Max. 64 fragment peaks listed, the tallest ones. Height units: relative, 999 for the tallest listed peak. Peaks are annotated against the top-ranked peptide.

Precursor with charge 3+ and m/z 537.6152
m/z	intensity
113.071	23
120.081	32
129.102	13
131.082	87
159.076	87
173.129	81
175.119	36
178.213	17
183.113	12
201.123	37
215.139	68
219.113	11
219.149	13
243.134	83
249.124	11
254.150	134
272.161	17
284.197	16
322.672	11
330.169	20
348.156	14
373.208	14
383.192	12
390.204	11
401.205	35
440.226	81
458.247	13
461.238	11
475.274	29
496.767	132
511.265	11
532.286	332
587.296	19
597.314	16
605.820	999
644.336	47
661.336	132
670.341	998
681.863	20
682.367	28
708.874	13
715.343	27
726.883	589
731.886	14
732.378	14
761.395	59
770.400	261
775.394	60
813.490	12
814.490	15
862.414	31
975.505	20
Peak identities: {"y10(2+)": 605.820, "y11(2+)": 670.341, "y12(2+)": 726.883, "y9(2+)": 532.286, "y13(2+)": 770.400, "b3-18": 254.150, "y11-18(2+)": 661.336, "y8(2+)": 496.767, "a2": 131.082, "b2": 159.076, "int. LE": 243.134, "y7(2+)": 440.226, "int. SL-28": 173.129, "int. LE-28": 215.139, "y13-18(2+)": 761.395, "int. SL": 201.123, "y1": 175.119, "b4": 401.205, "imm F": 120.081, "y7-17": 862.414, "y4": 475.274, "y6-17": 715.343, "int. SLE": 330.169, "y8-17": 975.505, "y5-17": 587.296, "b3": 272.161, "a4": 373.208, "int. EFA": 348.156, "y4-17": 458.247, "b4-18": 383.192, "int. SL-18": 183.113, "int. LEFA": 461.238, "int. LEF": 390.204, "int. FA": 219.113}
Proposed peptides:
  ASLEFALFQEGSRR (high, 99%)
Modifications: none | Theoretical neutral mass: 1609.8213 Da | Precursor error: +1.6 ppm | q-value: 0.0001 | Residues the ladder does not order: F8-E10, G11-R13

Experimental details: Conditions of this sample: run type: standard; material: synthetic tryptic peptide pool. Run on Orbitrap Fusion ETD, fragmented with HCD. These are synthetic peptides, not a digest.